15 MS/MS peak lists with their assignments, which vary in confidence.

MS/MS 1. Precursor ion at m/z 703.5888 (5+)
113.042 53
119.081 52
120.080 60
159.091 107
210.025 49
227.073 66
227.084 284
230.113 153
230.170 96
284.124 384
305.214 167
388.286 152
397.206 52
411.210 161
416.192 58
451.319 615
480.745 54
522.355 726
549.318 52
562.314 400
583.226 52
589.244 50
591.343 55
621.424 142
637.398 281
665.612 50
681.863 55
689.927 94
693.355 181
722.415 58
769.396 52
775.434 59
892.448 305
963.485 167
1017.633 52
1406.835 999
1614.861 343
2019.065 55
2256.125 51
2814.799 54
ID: (tmtpro)-DAAMQAAAMK(tmtpro)PVSLSADDVPAELVAK(tmtpro) via the M+2 peak [very likely]
Peaks accounted for: 305.214 whole tag, 397.206 VPAE internal, 451.319 y1, 522.355 y2, 562.314 b3, 621.424 y3, 693.355 b4, 892.448 b6, 963.485 b7

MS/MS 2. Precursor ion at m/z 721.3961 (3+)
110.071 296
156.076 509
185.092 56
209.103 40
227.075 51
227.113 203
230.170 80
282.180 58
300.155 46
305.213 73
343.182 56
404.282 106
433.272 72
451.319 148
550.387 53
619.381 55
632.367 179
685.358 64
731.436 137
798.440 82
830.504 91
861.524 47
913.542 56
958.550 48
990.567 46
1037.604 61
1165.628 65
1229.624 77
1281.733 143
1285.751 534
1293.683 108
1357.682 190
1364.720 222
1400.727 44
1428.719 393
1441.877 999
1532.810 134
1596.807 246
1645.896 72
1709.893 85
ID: not identified

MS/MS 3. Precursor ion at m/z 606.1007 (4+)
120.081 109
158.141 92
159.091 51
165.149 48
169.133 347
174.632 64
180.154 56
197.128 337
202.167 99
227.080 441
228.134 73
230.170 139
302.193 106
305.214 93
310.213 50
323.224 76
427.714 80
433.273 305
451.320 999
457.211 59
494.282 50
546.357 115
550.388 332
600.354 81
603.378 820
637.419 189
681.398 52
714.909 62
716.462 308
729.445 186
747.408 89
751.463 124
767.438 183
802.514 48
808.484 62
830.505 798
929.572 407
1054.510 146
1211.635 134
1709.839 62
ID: (tmtpro)-QLGLNVPIIGGN(deam)GMNSVK(tmtpro) via the M+1 peak [very likely]
Peaks accounted for: 169.133 VP-CO internal, 197.128 VP internal, 228.134 LN internal, 305.214 whole tag, 310.213 VPI internal, 433.273 b1, 451.320 y1, 546.357 b2, 550.388 y2, 603.378 b3, 637.419 y3, 716.462 b4, 751.463 y4, 802.514 a5, 830.505 b5, 929.572 b6

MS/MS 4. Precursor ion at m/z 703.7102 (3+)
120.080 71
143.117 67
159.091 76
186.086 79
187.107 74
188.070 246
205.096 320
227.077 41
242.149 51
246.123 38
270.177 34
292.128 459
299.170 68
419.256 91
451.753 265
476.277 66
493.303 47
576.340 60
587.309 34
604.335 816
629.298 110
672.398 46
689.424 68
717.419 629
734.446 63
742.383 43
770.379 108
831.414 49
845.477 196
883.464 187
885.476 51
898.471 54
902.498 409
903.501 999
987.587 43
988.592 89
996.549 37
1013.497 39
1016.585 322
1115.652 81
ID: (tmtpro)-AC(cam)SFLIVDGVIPGNEGR via the M+1 peak [very likely]
Peaks accounted for: 120.080 imm F, 629.298 y6, 742.383 y7, 770.379 b4, 883.464 b5, 898.471 y9, 996.549 b6, 1013.497 y10

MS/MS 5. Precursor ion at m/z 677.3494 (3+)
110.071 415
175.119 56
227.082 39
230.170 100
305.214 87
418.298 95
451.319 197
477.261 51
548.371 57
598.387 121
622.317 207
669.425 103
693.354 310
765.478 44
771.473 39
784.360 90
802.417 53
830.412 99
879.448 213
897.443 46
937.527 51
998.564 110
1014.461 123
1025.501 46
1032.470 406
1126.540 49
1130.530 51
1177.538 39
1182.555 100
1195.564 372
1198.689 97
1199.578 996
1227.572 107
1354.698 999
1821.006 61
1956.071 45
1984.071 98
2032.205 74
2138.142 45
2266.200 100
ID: (tmtpro)-GMEAH(ox)ADPMTAFK(tmtpro) [near certain]
Precursor mass error: +0.3 ppm
Peaks accounted for: 110.071 imm H, 305.214 whole tag, 451.319 y1, 598.387 y2, 622.317 b3, 669.425 y3, 693.354 b4, 998.564 y6, 1014.461 b7-H2O, 1032.470 b7

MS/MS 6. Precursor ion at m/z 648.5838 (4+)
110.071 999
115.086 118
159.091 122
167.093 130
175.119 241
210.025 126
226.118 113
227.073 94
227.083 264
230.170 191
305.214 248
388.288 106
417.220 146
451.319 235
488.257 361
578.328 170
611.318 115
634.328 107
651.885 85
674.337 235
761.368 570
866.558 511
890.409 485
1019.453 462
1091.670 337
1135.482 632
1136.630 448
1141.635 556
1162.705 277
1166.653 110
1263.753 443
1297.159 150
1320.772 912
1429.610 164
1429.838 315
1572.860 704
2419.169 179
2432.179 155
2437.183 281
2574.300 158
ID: not identified

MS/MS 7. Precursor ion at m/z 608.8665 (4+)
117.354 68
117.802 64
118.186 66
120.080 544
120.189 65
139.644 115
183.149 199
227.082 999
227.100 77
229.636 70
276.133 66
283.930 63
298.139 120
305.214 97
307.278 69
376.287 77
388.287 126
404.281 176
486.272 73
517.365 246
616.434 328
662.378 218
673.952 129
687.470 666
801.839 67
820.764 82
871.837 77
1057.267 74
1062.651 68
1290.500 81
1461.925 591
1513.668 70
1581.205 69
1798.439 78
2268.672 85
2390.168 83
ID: (tmtpro)-VIVAINK(tmtpro)DPEAPIFQVA [very likely]
Precursor mass error: +1.4 ppm
Peaks accounted for: 120.080 imm F, 227.100 PE internal, 276.133 FQ internal, 298.139 PEA internal, 305.214 whole tag, 376.287 a1, 404.281 b1, 486.272 PIFQ internal, 517.365 b2, 616.434 b3, 662.378 NK(tmtpro)D internal, 673.952 b7^2+, 687.470 b4, 1461.925 b8

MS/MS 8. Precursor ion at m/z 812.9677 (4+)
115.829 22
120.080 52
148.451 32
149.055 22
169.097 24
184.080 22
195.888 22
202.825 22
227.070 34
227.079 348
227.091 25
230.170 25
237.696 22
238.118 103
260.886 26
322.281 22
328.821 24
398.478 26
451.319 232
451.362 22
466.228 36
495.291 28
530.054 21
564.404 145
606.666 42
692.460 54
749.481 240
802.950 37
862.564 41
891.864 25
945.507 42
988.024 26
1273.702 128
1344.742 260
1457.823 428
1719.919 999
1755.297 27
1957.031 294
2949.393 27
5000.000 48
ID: (tmtpro)-RID(me)GEIVGDAIFDPASLEAVLGQLK(tmtpro) [long shot] / (tmtpro)-RIDGEIVGD(me)AIFDPASLEAVLGQLK(tmtpro) [long shot] / (tmtpro)-R(me)IDGEIVGDAIFDPASLEAVLGQLK(tmtpro) [long shot] / (tmtpro)-RIDGE(me)IVGDAIFDPASLEAVLGQLK(tmtpro) [long shot]
The site of the modification is ambiguous.
Peaks accounted for for the leading candidate: 120.080 imm F, 169.097 PA internal, 451.319 y1, 564.404 y2, 692.460 y3, 749.481 y4, 802.950 b12^2+, 862.564 y5, 988.024 b16^2+, 1273.702 b9, 1344.742 b10, 1457.823 b11, 1719.919 b13, 1957.031 b16-H2O

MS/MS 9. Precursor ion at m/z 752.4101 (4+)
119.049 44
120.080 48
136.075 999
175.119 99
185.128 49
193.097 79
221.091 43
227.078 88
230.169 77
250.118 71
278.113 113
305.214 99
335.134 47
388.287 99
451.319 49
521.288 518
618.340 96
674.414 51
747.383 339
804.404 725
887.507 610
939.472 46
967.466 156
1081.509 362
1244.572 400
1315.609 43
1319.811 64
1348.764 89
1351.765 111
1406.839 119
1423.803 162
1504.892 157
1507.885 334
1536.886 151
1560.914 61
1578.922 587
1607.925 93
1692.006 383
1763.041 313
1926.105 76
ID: none found

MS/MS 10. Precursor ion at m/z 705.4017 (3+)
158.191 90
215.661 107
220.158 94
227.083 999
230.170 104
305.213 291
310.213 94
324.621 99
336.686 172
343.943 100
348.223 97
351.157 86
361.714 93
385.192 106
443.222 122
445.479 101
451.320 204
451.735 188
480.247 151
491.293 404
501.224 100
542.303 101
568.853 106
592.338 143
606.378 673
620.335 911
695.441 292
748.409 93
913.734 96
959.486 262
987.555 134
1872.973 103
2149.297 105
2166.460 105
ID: (tmtpro)-SGNGPNAGIVFTPFK(tmtpro) [very likely]
Precursor mass error: +0.7 ppm
Peaks accounted for: 305.213 whole tag, 348.223 y3^2+, 451.320 y1, 592.338 a4, 620.335 b4, 695.441 y3, 959.486 b8

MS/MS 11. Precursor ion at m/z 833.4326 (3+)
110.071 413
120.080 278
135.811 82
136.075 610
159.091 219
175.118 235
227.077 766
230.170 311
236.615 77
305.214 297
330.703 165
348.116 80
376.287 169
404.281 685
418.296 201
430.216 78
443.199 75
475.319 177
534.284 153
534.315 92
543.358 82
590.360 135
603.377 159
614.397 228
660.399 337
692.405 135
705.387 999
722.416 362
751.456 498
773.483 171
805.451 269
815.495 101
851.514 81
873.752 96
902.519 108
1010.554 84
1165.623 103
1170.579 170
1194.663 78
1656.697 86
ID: (tmtpro)-IGQGIEFDYC(cam)C(cam)VHAALALR via the M+1 peak [very likely]
Peaks accounted for: 110.071 imm H, 120.080 imm F, 136.075 imm Y, 175.118 y1, 305.214 whole tag, 418.296 b1, 475.319 b2, 543.358 y5, 603.377 b3, 614.397 y6, 660.399 b4, 751.456 y7, 773.483 b5, 902.519 b6, 1010.554 y9, 1170.579 y10

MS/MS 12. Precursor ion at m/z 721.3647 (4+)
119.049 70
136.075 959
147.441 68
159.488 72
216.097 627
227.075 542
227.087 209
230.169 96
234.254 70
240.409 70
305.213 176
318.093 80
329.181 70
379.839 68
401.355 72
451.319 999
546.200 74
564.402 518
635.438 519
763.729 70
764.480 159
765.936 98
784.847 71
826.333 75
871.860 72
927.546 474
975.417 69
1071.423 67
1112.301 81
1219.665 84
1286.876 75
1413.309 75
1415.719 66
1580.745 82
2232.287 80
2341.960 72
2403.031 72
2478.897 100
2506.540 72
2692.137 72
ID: SQLSSC(cam)YLTTVSDDLDGIYEALK(tmtpro) [very likely]
Precursor mass error: +2.4 ppm
Peaks accounted for: 136.075 imm Y, 216.097 b2, 305.213 whole tag, 318.093 SDD internal, 329.181 b3, 451.319 y1, 564.402 y2, 635.438 y3, 764.480 y4, 826.333 b7, 927.546 y5

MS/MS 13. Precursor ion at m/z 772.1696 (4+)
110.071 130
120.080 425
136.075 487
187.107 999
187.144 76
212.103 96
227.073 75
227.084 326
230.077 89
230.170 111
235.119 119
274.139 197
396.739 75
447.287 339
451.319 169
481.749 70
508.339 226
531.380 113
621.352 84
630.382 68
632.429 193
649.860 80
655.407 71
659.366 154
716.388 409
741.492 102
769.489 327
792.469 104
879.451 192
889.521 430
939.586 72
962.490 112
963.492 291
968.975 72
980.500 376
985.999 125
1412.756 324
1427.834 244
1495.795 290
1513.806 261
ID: (tmtpro)-SAPDGYTLGFSAVSPLTLNPHFGK(tmtpro) via the M+1 peak [likely] / (tmtpro)-SAPDGYTLGFSAVSPLTLN(deam)PHFGK(tmtpro) [long shot]
Either deamidation, or the instrument picked a heavier isotope.
Peaks accounted for for the leading candidate: 110.071 imm H, 120.080 imm F, 136.075 imm Y, 396.739 y4^2+, 451.319 y1, 508.339 y2, 655.407 y3, 659.366 y16^3+, 792.469 y4, 889.521 y5, 1427.834 y10

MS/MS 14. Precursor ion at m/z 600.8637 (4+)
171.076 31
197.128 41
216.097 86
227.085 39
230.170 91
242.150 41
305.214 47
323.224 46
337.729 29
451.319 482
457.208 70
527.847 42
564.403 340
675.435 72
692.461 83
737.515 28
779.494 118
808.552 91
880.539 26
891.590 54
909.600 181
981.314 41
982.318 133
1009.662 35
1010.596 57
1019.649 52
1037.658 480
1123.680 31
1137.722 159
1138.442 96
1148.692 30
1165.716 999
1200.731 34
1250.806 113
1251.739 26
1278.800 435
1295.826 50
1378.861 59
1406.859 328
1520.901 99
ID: (tmtpro)-K(tmtpro)ATQQLQNTSQLK(tmtpro) [near certain]
Precursor mass error: -2.5 ppm
Peaks accounted for: 216.097 NT internal, 242.150 QL internal, 305.214 whole tag, 451.319 y1, 564.403 y2, 675.435 y3-NH3, 692.461 y3, 737.515 b1, 779.494 y4, 808.552 b2, 880.539 y5, 891.590 b3-H2O, 909.600 b3, 1009.662 a4, 1019.649 b4-H2O, 1037.658 b4, 1137.722 a5, 1148.692 b5-NH3, 1165.716 b5, 1250.806 a6, 1278.800 b6, 1378.861 a7, 1406.859 b7, 1520.901 b8

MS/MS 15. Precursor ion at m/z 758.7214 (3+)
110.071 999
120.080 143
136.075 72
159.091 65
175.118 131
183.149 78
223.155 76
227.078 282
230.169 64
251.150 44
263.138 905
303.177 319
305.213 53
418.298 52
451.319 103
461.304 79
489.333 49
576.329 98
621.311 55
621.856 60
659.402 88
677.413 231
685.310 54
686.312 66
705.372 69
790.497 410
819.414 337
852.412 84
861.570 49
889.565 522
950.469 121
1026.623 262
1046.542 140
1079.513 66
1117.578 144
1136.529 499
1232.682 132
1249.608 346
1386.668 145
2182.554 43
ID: (tmtpro)-GVDENLNAP(ox)GMHFVPLPF [toss-up] / (tmtpro)-GVDENLNAPGM(ox)HFVPLPF [toss-up]
The site of the modification is ambiguous.
Peaks accounted for for the leading candidate: 110.071 imm H, 120.080 imm F, 263.138 y2, 305.213 whole tag, 461.304 b2, 576.329 b3, 685.310 P(ox)GMHFV internal, 705.372 b4, 819.414 b5, 1046.542 b7, 1117.578 b8

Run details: Digest: trypsin. The mass spectrometer was Orbitrap Exploris 480. These are deconvoluted peaks, so an ion of higher charge, the precursor included, can appear at its 1+ m/z.